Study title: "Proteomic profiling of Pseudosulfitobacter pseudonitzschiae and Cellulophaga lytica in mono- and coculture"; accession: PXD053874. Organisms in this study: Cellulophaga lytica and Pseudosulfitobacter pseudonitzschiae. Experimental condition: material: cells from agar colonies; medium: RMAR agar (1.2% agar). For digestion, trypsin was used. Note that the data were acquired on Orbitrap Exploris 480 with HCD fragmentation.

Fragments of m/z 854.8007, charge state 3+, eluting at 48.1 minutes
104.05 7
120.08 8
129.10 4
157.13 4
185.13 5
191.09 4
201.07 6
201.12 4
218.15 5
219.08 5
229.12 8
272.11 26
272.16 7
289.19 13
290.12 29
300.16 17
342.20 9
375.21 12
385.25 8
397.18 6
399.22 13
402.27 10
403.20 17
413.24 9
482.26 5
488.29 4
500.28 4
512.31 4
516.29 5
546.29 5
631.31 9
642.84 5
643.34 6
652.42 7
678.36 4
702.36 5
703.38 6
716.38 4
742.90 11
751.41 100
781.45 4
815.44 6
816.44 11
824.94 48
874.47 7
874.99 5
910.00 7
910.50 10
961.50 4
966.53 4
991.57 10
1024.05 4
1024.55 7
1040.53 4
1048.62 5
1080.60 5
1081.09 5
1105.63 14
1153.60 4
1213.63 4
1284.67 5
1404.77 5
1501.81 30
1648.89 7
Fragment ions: [(751.41, "y15^2"), (824.94, "y16^2"), (1501.81, "y15"), (290.12, "b3"), (272.11, "b3-H2O"), (403.20, "b4"), (300.16, "DLA internal"), (1105.63, "y11"), (289.19, "y3"), (399.22, "DLAV internal"), (375.21, "a4"), (742.90, "y15-NH3^2"), (816.44, "y16-NH3^2"), (402.27, "y4"), (631.31, "b6"), (342.20, "LLD internal"), (413.24, "ALLD internal"), (120.08, "immonium F"), (229.12, "LD internal"), (385.25, "y4-NH3"), (874.47, "y17^2"), (910.00, "y18^2"), (1648.89, "y16"), (104.05, "immonium M"), (272.16, "y3-NH3"), (652.42, "y6"), (1024.55, "y20^2+i"), (201.07, "b2-H2O"), (815.44, "b8"), (397.18, "PGNQ internal"), (516.29, "b5"), (219.08, "b2"), (1404.77, "y14"), (218.15, "y2"), (185.13, "AL internal"), (1048.62, "y10"), (1080.60, "y21^2"), (201.12, "y2-NH3"), (1024.05, "y20^2"), (157.13, "AL-CO internal"), (129.10, "y1-H2O"), (966.53, "y19^2"), (488.29, "a5"), (781.45, "y7"), (191.09, "a2")]
Interpretation: MSALLDLAVFPGNQGGPLEHIIAAK
Certainty: 99%
Other contenders: nothing close
Modified residues: none; Formula: C116H188N30O33S; Calculated mass: 2561.3676 Da; Explained intensity: 84%; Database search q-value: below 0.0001; Protein: Serine hydroxymethyltransferase (glyA, F0R9X8); Precursor neutral mass: 2561.380 Da; Order taken from the database: M1-S2, G12-Q14, G16-L18, H20-I21, A24-K25